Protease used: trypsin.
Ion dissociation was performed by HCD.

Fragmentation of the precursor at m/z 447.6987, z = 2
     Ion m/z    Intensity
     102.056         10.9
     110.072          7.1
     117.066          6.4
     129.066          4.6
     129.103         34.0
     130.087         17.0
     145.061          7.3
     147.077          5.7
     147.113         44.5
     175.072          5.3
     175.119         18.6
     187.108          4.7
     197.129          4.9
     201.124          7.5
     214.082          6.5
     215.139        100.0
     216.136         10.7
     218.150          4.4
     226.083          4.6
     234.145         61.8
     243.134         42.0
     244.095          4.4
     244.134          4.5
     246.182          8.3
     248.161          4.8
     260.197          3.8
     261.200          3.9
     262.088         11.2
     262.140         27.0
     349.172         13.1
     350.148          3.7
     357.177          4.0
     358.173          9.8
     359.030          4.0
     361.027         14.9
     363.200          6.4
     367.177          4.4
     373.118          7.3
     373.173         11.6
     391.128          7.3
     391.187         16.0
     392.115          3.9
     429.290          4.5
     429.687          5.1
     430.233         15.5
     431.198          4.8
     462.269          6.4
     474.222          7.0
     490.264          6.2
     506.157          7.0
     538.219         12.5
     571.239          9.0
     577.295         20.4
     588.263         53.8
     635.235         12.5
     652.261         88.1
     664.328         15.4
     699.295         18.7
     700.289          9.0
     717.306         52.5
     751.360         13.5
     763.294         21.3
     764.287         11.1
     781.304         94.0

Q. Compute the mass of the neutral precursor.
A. Mass (neutral) 893.383 Da, computed as (m/z − 1.00728) × 2.

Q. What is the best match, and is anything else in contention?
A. IENM[+15.9949]EDK
Posterior probability: 0.99

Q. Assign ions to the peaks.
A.
m/z 102.056: imm E
m/z 129.103: y1-H2O
m/z 130.087: y1-NH3
m/z 147.113: y1
m/z 215.139: a2
m/z 226.083: int. EN-H2O
m/z 243.134: b2
m/z 244.095: int. EN
m/z 262.088: int. NM[+15.9949]
m/z 262.140: y2
m/z 357.177: b3
m/z 373.118: int. ENM[+15.9949]-H2O
m/z 373.173: y3-H2O
m/z 391.128: int. ENM[+15.9949]
m/z 391.187: y3
m/z 392.115: int. M[+15.9949]ED
m/z 474.222: y4-CH4SO
m/z 506.157: int. NM[+15.9949]ED
m/z 538.219: y4
m/z 588.263: y5-CH4SO
m/z 635.235: y5-NH3
m/z 652.261: y5
m/z 717.306: y6-CH4SO
m/z 763.294: y6-H2O
m/z 781.304: y6

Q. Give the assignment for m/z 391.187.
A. The identity of the m/z 391.187 peak is y3: the last 3 residues (EDK), charge 1+.

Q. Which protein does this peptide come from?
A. Myosin-binding protein C, cardiac-type (MYBPC3, Q14896), residues 1049 to 1055.

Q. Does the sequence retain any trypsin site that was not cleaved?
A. No, none.

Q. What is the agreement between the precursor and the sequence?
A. The theoretical value, m/z 447.6973, yields a relative error of +3.1 ppm.